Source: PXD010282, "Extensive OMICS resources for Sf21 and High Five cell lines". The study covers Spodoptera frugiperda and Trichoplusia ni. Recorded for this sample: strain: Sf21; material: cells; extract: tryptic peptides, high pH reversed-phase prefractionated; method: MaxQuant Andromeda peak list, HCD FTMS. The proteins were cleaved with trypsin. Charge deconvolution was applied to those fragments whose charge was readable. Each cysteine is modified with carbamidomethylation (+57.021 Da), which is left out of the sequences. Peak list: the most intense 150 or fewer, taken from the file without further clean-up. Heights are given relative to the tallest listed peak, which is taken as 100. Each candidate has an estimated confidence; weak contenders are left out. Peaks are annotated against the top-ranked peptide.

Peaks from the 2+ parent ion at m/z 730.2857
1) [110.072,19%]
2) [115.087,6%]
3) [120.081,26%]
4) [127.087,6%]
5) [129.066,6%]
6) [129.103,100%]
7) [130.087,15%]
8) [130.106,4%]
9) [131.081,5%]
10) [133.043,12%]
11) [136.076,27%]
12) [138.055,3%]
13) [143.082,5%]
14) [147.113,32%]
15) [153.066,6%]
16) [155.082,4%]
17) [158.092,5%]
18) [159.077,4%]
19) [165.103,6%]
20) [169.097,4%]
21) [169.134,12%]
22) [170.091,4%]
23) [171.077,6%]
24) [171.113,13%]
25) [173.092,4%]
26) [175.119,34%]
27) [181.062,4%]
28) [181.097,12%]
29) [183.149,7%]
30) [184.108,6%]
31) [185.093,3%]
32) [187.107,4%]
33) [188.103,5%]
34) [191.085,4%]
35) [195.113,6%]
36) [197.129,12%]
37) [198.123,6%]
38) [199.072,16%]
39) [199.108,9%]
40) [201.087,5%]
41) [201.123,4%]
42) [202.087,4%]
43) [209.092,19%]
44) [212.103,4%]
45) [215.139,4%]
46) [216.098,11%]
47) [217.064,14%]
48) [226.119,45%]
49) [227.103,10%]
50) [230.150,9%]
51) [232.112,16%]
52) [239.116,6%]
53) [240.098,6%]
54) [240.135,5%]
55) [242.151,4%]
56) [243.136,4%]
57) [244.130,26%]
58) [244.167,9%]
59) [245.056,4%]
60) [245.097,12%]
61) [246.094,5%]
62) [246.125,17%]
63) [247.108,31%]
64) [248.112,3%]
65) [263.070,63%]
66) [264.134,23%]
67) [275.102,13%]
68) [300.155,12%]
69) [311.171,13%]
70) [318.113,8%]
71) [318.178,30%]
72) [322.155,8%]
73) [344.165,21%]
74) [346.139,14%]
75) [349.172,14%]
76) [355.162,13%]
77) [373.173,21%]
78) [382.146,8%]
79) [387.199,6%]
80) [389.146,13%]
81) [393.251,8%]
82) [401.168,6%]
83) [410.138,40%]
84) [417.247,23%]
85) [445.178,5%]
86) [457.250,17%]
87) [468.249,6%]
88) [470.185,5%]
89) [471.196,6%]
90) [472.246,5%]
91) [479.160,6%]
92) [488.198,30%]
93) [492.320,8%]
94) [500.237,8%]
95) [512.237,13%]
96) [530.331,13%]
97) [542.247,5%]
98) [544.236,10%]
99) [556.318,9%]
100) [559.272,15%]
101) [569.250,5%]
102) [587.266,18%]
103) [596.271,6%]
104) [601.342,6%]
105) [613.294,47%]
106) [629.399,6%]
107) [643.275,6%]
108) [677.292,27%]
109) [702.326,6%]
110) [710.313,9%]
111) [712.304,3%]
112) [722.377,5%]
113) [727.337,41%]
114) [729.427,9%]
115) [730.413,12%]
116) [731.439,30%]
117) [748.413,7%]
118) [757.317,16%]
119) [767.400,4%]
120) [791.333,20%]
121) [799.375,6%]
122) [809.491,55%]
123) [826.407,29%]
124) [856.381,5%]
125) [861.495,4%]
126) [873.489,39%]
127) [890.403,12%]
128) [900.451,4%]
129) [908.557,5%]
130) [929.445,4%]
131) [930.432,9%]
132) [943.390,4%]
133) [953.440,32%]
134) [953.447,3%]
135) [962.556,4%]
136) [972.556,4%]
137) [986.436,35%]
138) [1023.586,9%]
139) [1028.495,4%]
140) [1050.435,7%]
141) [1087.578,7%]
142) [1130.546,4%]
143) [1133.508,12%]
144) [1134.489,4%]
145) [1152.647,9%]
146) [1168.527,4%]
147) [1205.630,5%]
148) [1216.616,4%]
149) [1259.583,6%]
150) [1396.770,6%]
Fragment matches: b2 263.070 | y5-CH4SO 613.294 | y6-CH4SO 727.337 | b3 410.138 | y8-CH4SO 986.436 | y1 175.119 | y7-CH4SO 826.407 | y5 677.292 | immonium F 120.081 | y6 791.333 | b2-CH4SO 199.072 | b3-CH4SO 346.139 | y7 890.403 | immonium C(cam) 133.043 | y9-CH4SO 1133.508 | a3 382.146 | y2 322.155 | y8 1050.435 | y3-CH4SO 387.199 | y1-NH3 158.092 | b2-H2O 245.056
Peptide candidates: {"M(ox)DFCVNPEEM(ox)R": "firm"}
PTMs: oxidation on M1 and oxidation on M10
Formula: C58H90N16O22S3
Mass error: -0.6 ppm
Bond coverage: 7 of 10
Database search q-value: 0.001
Order not fixed by the main ion series: M1-D2, P7-E9